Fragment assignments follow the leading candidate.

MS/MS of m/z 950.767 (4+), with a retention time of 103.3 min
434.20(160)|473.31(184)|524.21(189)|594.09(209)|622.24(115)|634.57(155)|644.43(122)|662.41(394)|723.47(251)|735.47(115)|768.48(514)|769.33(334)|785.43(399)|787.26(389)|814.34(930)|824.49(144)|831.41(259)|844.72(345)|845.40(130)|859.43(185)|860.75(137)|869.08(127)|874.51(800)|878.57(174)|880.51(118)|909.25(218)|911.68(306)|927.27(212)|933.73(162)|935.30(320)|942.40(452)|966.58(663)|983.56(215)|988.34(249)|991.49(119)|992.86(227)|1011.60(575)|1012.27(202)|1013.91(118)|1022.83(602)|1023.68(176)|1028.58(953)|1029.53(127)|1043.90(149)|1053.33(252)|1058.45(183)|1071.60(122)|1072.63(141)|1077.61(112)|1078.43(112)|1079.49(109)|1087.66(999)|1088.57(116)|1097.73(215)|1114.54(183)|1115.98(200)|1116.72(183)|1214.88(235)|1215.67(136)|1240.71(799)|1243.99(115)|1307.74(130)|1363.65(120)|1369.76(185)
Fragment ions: y2+ (473.31), b6++ (594.09), y14+++ (662.41), y5+ (768.48), y10++ (785.43), b10++ (787.26), b11++ or b3+ (844.72), y12++ (878.57), y13++ (935.30), b13++ (966.58), y14++ (992.86), b21+++ (1011.60), b14++ (1022.83), b15++ (1087.66), y16++ (1114.54), b16++ (1115.98), y20++ (1307.74)
Top hit: (tmt)-K(tmt)EQTLQGAEEDEDLEGPPSYK(tmt)PPTPK(tmt) (99%)
PTMs: a TMT 6/10/11-plex tag on the N-terminus, a TMT 6/10/11-plex tag on K1, a TMT 6/10/11-plex tag on K21 and a TMT 6/10/11-plex tag on K26
Molecular formula: C157[13C]16H275N35[15N]4O55
Monoisotopic mass: 3799.0339 Da
Share of listed intensity explained: 37%
Bonds covered: 9 of 25
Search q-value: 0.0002
Protein match: Nectin-2 (NECTIN2, Q92692)
Location: 387-412
Species: Homo sapiens
Neutral mass: 3799.039 Da

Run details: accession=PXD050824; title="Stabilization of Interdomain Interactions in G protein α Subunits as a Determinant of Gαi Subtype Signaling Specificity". In terms of species, the sample is from Homo sapiens. Cleaved with trypsin. The instrument in this experiment was Orbitrap Fusion; ions were fragmented by CID. MS2 resolution: low (0.5 m/z tolerance).